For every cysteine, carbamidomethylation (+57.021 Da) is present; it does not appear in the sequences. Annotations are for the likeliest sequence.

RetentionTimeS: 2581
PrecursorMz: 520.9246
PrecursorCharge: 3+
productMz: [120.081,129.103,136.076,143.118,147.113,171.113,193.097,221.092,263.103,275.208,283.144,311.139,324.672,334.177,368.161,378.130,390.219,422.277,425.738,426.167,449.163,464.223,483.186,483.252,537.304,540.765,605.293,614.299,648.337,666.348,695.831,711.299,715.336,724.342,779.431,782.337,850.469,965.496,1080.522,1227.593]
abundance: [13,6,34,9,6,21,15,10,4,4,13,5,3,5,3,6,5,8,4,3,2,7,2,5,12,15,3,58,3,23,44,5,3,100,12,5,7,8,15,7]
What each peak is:
m/z 147.113: y1
m/z 275.208: y2
m/z 422.277: y3
m/z 537.304: y4
m/z 666.348: y5
m/z 779.431: y6
m/z 390.219: y6^2
m/z 850.469: y7
m/z 425.738: y7^2
m/z 965.496: y8
m/z 483.252: y8^2
m/z 1080.522: y9
m/z 540.765: y9^2
m/z 1227.593: y10
m/z 614.299: y10^2
m/z 695.831: y11^2
m/z 464.223: y11^3
m/z 724.342: y12^2
m/z 171.113: b2
m/z 334.177: b3
m/z 711.299: b6
m/z 782.337: b7
m/z 129.103: y1-18
m/z 648.337: y5-18
m/z 324.672: y5-18^2
m/z 605.293: y10-18^2
m/z 715.336: y12-18^2
m/z 143.118: a2
m/z 193.097: int GY-28
m/z 221.092: int GY
m/z 263.103: int FD
m/z 283.144: int YF-28
m/z 311.139: int YF
m/z 368.161: int GYF
m/z 378.130: int FDD
m/z 426.167: int YFD
m/z 483.186: int GYFD
m/z 120.081: F immonium
m/z 136.076: Y immonium
Call: LGYFDDALEDFKK
P(correct): 0.99
Mods: none | Theoretical neutral mass: 1559.7508 Da | Share of listed intensity explained: 100% | Bonds covered: 12 of 12 | Measured neutral mass: 1559.752 Da | Order not fixed by the main ion series: none

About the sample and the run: Sample conditions: run type: standard. The fragments were produced by HCD. The peptides are synthetic standards.